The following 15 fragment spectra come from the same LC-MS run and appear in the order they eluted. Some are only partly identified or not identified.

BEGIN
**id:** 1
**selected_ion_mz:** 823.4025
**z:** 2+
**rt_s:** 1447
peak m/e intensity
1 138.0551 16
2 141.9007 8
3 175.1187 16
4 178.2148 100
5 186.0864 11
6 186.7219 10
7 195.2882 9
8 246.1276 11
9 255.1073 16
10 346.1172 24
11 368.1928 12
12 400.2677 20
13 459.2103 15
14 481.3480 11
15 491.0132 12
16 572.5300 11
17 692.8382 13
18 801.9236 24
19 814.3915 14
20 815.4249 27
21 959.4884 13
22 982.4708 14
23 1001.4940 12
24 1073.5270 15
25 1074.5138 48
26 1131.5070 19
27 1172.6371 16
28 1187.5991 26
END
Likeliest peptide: GQC[+57.0215]IIN[+0.9840]SNKDDRPK [0.95]
Cleavages seen: 7 of 13
Measured neutral mass: 1644.790 Da
Order not shown by the fragments: G1-Q2, S7-D10, R12-K14
Assignments:
y3	400.2677
y8	959.4884
y9	1074.5138
y10	1187.5991
b2	186.0864
b3	346.1172
b10	1131.5070
precursor-H2O^2+	814.3915

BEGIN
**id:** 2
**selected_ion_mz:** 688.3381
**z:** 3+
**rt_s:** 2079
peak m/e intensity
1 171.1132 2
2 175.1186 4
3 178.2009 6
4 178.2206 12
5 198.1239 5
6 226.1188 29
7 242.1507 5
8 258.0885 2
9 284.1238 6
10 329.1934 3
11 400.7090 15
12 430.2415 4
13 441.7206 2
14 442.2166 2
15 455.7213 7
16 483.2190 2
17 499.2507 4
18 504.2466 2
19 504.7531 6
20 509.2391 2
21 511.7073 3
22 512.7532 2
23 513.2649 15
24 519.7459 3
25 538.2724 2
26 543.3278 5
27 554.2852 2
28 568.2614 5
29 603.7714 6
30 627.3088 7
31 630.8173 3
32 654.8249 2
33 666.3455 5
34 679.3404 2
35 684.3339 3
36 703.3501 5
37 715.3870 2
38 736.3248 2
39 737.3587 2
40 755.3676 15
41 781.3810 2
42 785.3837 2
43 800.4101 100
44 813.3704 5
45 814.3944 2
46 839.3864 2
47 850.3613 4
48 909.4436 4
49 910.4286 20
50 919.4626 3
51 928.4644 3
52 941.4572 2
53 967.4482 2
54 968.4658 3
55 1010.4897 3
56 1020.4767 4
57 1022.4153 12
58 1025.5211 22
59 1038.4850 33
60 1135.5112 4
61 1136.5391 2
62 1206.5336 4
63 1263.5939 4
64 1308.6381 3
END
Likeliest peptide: not identified
Measured neutral mass: 2061.992 Da

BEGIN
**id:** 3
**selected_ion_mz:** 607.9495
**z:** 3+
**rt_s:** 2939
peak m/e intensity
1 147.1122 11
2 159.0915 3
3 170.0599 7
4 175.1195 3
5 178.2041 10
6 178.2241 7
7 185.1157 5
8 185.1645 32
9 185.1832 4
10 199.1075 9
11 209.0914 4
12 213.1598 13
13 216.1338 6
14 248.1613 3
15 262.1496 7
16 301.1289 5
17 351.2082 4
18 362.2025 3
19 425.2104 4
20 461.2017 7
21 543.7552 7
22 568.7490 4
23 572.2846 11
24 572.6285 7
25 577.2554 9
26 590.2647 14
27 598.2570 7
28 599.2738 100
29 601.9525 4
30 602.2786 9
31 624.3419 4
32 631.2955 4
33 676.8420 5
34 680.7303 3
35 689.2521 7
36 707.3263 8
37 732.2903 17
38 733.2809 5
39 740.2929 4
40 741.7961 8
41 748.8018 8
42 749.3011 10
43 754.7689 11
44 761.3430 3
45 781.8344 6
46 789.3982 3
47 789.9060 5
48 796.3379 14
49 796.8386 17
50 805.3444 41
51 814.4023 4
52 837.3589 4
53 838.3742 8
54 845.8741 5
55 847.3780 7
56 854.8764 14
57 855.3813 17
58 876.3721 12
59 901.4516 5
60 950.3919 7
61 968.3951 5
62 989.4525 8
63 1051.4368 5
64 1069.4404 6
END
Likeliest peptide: IVLGQEQDSYGGKFDK plus a calcium ion in place of two protons (+37.947 Da), site not determined [0.40]
Measured neutral mass: 1820.827 Da
Assignments:
y1	147.1122
y7	814.4023
y8	901.4516
y13^2+	748.8018
y14^2+	805.3444
y15^2+	854.8764
b2	213.1598
b13^2+	707.3263
b15^2+	838.3742
y13-NH3^2+	740.2929
y14-H2O^2+	796.3379
y14-NH3^2+	796.8386
y15-H2O^2+	845.8741
a2	185.1645
precursor-H2O^3+	601.9525
precursor-NH3^3+	602.2786
y13^2+ M+1	749.3011
y15^2+ M+1	855.3813

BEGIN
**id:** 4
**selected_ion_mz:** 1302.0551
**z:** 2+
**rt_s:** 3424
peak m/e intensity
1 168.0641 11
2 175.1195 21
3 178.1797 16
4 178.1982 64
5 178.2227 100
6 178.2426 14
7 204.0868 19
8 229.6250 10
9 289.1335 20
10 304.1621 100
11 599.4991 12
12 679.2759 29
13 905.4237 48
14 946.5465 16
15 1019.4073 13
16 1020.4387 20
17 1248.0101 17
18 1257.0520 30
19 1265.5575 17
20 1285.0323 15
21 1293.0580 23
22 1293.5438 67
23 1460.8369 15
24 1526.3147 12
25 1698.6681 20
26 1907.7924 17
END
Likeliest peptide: C[+57.0215]VC[+57.0215]KMPYEC[+57.0215]GPSLDVC[+57.0215]ARDER as its M+1 isotope [0.90]
Cleavages seen: 5 of 20
Measured neutral mass: 2602.096 Da (M+1 peak)
Order not shown by the fragments: C1-M5, P6-L13, V15-D19
Assignments:
y1	175.1195
y2	304.1621
y7	905.4237
y8	1020.4387
b5	679.2759
y17-NH3^2+	1019.4073
precursor-NH3^2+	1293.0580

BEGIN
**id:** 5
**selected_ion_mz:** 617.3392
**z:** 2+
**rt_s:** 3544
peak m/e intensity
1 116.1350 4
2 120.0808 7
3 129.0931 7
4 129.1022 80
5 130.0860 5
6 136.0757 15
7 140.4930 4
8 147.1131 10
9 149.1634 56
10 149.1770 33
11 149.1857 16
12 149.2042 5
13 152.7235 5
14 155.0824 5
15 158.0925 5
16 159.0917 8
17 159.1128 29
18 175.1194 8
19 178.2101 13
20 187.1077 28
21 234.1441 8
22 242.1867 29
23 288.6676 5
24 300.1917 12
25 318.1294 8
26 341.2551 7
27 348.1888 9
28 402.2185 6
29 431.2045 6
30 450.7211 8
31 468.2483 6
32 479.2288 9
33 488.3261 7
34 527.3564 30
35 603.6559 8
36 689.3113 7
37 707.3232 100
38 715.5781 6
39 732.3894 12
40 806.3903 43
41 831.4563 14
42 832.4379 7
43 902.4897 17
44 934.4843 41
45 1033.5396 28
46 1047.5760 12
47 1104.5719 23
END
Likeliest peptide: SVIKVPMMNSK [0.99]
Cleavages seen: 8 of 10
Measured neutral mass: 1232.664 Da
Order not shown by the fragments: S1-V2, P6-M7
Assignments:
y1	147.1131
y2	234.1441
y3	348.1888
y4	479.2288
y6	707.3232
y7	806.3903
y8	934.4843
y9	1047.5760
b2	187.1077
b3	300.1917
b5	527.3564
y1-H2O	129.1022
y1-NH3	130.0860
y6-H2O	689.3113
a2	159.1128
int IK	242.1867
int VIK	341.2551

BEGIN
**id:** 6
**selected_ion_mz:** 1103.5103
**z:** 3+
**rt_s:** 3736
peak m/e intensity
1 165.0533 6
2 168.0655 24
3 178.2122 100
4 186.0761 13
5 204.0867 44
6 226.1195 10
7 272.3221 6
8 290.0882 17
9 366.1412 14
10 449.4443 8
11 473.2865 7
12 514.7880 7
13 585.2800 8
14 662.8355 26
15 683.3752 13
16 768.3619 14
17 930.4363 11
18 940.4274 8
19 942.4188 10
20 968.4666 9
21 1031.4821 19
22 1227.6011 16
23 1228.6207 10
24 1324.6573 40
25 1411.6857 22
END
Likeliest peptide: SDSKGHGSWSGPSPQC[+57.0215]LQSPPVTSC[+57.0215]PNPEVK as its M+1 isotope [0.60]
Measured neutral mass: 3307.509 Da (M+1 peak)
Assignments:
y6	683.3752
y8	930.4363
y9	1031.4821
y11	1227.6011
y12	1324.6573
y12^2+	662.8355
y13	1411.6857
b9	942.4188

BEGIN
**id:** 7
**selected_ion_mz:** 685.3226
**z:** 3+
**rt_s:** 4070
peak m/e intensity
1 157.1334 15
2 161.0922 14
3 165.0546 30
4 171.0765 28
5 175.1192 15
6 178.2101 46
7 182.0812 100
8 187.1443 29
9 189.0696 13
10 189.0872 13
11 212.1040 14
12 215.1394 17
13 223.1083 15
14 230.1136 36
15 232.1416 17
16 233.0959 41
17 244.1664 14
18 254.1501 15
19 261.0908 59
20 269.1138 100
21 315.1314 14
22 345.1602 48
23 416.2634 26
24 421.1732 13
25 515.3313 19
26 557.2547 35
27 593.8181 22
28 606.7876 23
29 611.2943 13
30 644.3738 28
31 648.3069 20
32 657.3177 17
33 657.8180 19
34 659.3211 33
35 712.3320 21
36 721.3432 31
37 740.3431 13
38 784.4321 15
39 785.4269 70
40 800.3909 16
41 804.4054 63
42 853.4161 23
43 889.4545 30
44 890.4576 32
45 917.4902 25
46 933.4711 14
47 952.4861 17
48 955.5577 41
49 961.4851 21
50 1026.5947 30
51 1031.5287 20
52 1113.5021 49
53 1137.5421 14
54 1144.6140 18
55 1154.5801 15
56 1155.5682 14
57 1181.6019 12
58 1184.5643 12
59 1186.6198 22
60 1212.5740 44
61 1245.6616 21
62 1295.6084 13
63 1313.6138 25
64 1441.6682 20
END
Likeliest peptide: MELERPGGNEVTQVGSTSY [0.99]
Cleavages seen: 8 of 18
Measured neutral mass: 2052.946 Da
Order not shown by the fragments: M1-E2, L3-R5, P6-E10, V14-T17
Assignments:
y1	182.0812
y2	269.1138
b2	261.0908
b5	659.3211
b10	1113.5021
b10^2+	557.2547
b11	1212.5740
b11^2+	606.7876
b12	1313.6138
b12^2+	657.3177
b13	1441.6682
b13^2+	721.3432
b12-H2O	1295.6084
b12-H2O^2+	648.3069
b13-H2O^2+	712.3320
a2	233.0959
int PGG	212.1040
b12^2+ M+1	657.8180

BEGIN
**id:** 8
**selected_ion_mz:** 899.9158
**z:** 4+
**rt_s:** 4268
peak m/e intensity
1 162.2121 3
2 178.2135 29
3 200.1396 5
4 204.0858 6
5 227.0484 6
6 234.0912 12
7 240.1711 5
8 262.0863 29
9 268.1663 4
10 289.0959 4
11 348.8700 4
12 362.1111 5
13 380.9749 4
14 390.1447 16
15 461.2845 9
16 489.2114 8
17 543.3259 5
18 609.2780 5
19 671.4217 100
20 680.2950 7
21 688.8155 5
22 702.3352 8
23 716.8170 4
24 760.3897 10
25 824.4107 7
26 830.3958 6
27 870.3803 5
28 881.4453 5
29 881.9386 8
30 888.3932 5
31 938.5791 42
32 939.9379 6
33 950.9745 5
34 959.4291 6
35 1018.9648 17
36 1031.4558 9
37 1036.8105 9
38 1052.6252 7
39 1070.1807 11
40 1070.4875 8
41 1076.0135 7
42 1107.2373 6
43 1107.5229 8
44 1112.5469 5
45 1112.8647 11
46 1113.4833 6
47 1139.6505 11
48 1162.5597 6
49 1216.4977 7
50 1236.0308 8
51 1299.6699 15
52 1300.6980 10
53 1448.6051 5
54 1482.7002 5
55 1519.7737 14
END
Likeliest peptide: TC[+57.0215]QVN[+0.9840]GRWSGQTAIC[+57.0215]DNGAGYC[+57.0215]SNPGIPIGTRK [0.65]; else TC[+57.0215]QVNGRWSGQTAIC[+57.0215]DN[+0.9840]GAGYC[+57.0215]SNPGIPIGTRK [0.05]
Measured neutral mass: 3595.634 Da
Assignments (first sequence):
y4	461.2845
y6	671.4217
y9	938.5791
y10	1052.6252
y11	1139.6505
y12	1299.6699
y14	1519.7737
y14^2+	760.3897
y16^2+	824.4107
y17^2+	881.4453
y19^2+	1018.9648
y29^3+	1036.8105
y31^3+	1112.5469
b2	262.0863
b3	390.1447
b4	489.2114
b12^2+	688.8155
b12-NH3^2+	680.2950
a2	234.0912
int PGI	268.1663
int C[+57.0215]Q	289.0959
int C[+57.0215]SN	362.1111

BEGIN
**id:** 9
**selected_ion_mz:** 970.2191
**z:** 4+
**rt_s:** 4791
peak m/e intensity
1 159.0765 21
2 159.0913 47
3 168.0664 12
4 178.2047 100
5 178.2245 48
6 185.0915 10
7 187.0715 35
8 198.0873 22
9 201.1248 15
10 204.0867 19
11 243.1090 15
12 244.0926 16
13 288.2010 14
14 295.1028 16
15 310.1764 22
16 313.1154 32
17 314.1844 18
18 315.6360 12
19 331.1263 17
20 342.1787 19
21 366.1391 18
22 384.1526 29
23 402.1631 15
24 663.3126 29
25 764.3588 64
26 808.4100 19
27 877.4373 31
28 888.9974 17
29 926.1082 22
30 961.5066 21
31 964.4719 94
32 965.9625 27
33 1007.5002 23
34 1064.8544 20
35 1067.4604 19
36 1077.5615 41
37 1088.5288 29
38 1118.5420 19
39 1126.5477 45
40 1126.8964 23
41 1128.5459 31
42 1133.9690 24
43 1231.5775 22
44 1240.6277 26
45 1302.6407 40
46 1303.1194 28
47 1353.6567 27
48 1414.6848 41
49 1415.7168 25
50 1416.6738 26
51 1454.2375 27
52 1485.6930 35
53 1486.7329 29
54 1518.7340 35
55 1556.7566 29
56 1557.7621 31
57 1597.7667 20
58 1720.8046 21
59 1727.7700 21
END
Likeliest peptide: ADGSAVNAGVETTTPSKQSNNKYAASSYLSLTSDQWK as its M+1 isotope [0.45]; else ADGSAVNAGVETTTPSKQSNN[+0.9840]KYAASSYLSLTSDQWK [0.20]; else ADGSAVNAGVETTTPSKQSN[+0.9840]NKYAASSYLSLTSDQWK [0.20]
Measured neutral mass: 3876.847 Da (M+1 peak)
Assignments (first sequence):
y5	663.3126
y6	764.3588
y7	877.4373
y8	964.4719
y9	1077.5615
y10	1240.6277
y12	1414.6848
y14	1556.7566
b2	187.0715
b3	244.0926
b4	331.1263
b5	402.1631
b4-H2O	313.1154
b5-H2O	384.1526
a2	159.0765
int NAG	243.1090
int VNAG	342.1787
imm(W)	159.0913
y14 M+1	1557.7621

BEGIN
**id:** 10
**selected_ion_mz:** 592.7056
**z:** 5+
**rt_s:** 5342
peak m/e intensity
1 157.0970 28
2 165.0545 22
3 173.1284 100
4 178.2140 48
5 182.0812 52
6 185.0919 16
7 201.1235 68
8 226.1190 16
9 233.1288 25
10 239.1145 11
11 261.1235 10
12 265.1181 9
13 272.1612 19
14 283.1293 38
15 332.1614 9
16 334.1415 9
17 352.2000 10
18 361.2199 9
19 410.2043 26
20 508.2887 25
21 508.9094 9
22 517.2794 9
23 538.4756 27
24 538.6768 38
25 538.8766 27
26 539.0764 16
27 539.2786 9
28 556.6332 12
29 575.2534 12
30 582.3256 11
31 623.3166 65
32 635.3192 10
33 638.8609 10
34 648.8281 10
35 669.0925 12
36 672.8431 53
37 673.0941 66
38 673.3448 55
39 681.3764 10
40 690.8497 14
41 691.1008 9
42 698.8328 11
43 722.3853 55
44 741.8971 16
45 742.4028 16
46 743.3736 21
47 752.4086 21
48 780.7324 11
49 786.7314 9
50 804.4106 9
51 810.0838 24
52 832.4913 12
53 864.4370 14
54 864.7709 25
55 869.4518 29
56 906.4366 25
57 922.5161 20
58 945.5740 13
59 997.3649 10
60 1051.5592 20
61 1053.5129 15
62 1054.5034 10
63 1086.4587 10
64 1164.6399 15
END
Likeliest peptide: SLAPYAQDAQEKLN[+0.9840]HQLEGLAFQMKK [0.55]; else SLAPYAQ[+0.9840]DAQEKLNHQLEGLAFQMKK [0.10]; else SLAPYAQDAQ[+0.9840]EKLNHQLEGLAFQMKK [0.10]; else SLAPYAQDAQEKLNHQ[+0.9840]LEGLAFQMKK [0.10]
Measured neutral mass: 2958.492 Da
Assignments (first sequence):
y5	681.3764
y6	752.4086
y8	922.5161
y9	1051.5592
y10	1164.6399
y21^3+	810.0838
y22^3+	864.4370
y23^5+	538.4756
b2	201.1235
b3	272.1612
y4-NH3	517.2794
a2	173.1284
int APY	332.1614
y23^5+ M+1	538.6768
y23^5+ M+2	538.8766
y23^5+ M+3	539.0764
y22^3+ M+1	864.7709

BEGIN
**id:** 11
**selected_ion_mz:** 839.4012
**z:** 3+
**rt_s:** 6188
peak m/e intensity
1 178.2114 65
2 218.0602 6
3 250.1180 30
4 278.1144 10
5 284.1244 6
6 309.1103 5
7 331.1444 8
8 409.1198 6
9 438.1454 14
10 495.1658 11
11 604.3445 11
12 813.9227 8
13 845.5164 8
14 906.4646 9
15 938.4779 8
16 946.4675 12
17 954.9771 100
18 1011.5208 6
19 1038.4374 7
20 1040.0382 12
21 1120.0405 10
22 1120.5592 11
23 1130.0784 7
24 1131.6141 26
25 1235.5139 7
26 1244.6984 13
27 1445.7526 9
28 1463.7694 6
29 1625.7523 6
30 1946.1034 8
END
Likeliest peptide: NYC[+57.0215]GLPGEYW[+31.9898]LGNDKISQLTR [0.35]
Measured neutral mass: 2515.182 Da
Assignments:
y5	604.3445
y7	845.5164
y10	1131.6141
y11	1244.6984
y16^2+	954.9771
y17^2+	1011.5208
y18^2+	1040.0382
y19^2+	1120.0405
b2	278.1144
b3	438.1454
b4	495.1658
y12-NH3	1445.7526
y16-NH3^2+	946.4675
a2	250.1180
int C[+57.0215]G	218.0602
int PGE	284.1244
int C[+57.0215]GL	331.1444

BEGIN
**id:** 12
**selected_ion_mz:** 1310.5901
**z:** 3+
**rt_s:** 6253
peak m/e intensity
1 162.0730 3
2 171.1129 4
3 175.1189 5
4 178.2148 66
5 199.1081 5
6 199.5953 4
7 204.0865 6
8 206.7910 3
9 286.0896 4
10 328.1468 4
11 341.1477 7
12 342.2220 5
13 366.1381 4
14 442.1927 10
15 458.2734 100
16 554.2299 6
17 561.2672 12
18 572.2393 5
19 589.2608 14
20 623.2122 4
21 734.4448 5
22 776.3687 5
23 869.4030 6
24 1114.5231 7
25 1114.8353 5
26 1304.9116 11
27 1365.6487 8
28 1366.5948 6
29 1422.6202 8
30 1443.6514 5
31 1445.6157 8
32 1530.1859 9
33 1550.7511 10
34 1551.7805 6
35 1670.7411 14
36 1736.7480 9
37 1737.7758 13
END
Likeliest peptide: TPENFPNAGLTMNYC[+57.0215]RNPDADKGPWC[+57.0215]FTTDPSVR as its M+1 isotope [0.90]
Cleavages seen: 9 of 33
Taxon: Macaca mulatta
Measured neutral mass: 3928.748 Da (M+1 peak)
Order not shown by the fragments: T1-P2, P6-D21, P24-D30, P31-V33
Assignments:
y1	175.1189
y4	458.2734
y11	1365.6487
y12	1422.6202
y13	1550.7511
y29^2+	1670.7411
b2	199.1081
b3	328.1468
b4	442.1927
b5	589.2608
b5-NH3	572.2393
a2	171.1129
a5	561.2672
int PEN	341.1477

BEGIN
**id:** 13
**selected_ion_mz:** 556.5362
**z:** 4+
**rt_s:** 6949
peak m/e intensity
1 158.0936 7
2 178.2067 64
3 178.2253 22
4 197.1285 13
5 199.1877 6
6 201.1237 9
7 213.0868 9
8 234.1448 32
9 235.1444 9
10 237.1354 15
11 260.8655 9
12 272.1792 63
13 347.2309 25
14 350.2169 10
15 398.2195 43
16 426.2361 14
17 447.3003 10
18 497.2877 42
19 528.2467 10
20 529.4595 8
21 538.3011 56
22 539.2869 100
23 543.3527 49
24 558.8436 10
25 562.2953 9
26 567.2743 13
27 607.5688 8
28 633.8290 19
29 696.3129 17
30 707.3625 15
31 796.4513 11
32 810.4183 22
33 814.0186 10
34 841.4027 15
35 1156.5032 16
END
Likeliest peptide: FLHVPDTFEGHFD[-18.0106]GVPVISK [0.35]
Measured neutral mass: 2222.116 Da
Assignments:
y2	234.1448
y3	347.2309
y5	543.3527
y5^2+	272.1792
y8	796.4513
y12^2+	633.8290
y13^2+	707.3625
b3	398.2195
b4	497.2877
b7	810.4183
int VP	197.1285
int IS	201.1237
int PD	213.0868
int HV	237.1354
int LHV	350.2169

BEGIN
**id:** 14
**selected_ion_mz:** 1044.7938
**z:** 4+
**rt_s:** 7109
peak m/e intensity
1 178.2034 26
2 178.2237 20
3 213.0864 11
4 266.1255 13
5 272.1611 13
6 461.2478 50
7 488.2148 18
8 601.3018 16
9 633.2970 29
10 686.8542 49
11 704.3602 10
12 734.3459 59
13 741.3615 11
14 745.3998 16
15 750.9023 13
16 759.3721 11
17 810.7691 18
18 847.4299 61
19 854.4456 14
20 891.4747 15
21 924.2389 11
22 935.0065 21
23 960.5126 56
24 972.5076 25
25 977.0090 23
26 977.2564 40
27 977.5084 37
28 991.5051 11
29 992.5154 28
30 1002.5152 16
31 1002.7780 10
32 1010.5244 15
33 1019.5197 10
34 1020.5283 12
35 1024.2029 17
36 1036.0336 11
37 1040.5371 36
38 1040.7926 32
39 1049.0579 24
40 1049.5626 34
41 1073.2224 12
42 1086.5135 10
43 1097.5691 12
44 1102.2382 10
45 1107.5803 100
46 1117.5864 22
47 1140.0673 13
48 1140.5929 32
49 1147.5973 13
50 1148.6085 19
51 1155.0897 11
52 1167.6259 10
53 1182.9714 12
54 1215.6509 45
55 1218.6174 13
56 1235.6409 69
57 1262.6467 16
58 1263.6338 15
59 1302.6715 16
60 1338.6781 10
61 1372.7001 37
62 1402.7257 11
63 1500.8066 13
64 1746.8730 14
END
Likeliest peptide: LGTPDFQLFKN[+0.9840]GVAQEPVHLDSPAIKHQFLLTGDTQGR [0.95]
Cleavages seen: 20 of 37
Measured neutral mass: 4175.146 Da
Order not shown by the fragments: L1-T3, P4-Q7, G12-E16, P17-V18, S22-I25, G33-D34, T35-R38
Assignments:
y4	461.2478
y6	633.2970
y7	734.3459
y8	847.4299
y9	960.5126
y10	1107.5803
y11	1235.6409
y12	1372.7001
y12^2+	686.8542
y13	1500.8066
y13^2+	750.9023
y17^2+	935.0065
y18^2+	992.5154
y19^2+	1049.0579
y20^2+	1117.5864
y22^2+	1215.6509
y22^3+	810.7691
y28^3+	1010.5244
y30^3+	1102.2382
y35^4+	977.0090
b3	272.1611
b7	759.3721
b9	1019.5197
b11	1262.6467
b16	1746.8730
b19^2+	1040.5371
b25^2+	1338.6781
b26^2+	1402.7257
y11-NH3	1218.6174
b7-H2O	741.3615
b8-H2O	854.4456
int PD	213.0864
int HQ	266.1255
int PDFQ	488.2148
int PDFQL	601.3018
y35^4+ M+1	977.2564
y35^4+ M+2	977.5084
b9 M+1	1020.5283
y19^2+ M+1	1049.5626

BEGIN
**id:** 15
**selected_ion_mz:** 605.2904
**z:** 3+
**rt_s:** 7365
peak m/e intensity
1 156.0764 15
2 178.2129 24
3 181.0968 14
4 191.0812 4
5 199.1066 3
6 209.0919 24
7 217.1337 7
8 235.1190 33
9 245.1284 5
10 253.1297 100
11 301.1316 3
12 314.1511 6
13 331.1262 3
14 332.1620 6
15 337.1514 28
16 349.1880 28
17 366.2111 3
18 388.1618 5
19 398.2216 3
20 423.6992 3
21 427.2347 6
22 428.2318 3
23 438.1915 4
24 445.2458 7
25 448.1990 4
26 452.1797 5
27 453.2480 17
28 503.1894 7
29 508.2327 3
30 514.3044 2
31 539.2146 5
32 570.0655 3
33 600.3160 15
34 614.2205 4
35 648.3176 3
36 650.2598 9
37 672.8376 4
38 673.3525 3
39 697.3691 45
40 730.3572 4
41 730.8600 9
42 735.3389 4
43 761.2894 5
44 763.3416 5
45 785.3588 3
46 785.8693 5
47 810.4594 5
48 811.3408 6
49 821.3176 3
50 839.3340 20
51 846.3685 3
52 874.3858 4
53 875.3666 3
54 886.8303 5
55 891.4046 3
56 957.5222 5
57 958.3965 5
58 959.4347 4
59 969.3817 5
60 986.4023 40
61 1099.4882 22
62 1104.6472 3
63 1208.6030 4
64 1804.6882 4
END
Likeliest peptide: EPQDSYHFLPFSLPH [0.99]
Cleavages seen: 10 of 14
Taxon: Macaca mulatta
Measured neutral mass: 1812.849 Da
Order not shown by the fragments: E1-Q3, S5-H7
Assignments:
y1	156.0764
y2	253.1297
y3	366.2111
y4	453.2480
y5	600.3160
y6	697.3691
y6^2+	349.1880
y7	810.4594
y8	957.5222
y11^2+	672.8376
y12^2+	730.3572
y2-H2O	235.1190
y13-NH3^2+	785.8693
b2-H2O	209.0919
b3-H2O	337.1514
b4-H2O	452.1797
b5-H2O	539.2146
b7-H2O	839.3340
b8-H2O	986.4023
b9-H2O	1099.4882
a2	199.1066
int PF-CO	217.1337
int PF	245.1284
int YH	301.1316
int PFS-H2O	314.1511
int QDS	331.1262
int PFS	332.1620
int SYH	388.1618
int HFL	398.2216
int LPFS	445.2458
int YHF	448.1990
int DSYH	503.1894

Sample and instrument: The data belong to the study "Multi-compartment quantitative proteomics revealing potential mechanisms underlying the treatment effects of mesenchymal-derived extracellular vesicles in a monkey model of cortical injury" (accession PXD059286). Sampled organism(s): Macaca mulatta. The sample: material: depleted plasma; health: cortical injury of primary motor cortex; time: 14 days after injury (before second infusion). Proteolytic enzyme: trypsin. Tandem mass spectra were obtained on Orbitrap Fusion Lumos by means of HCD fragmentation.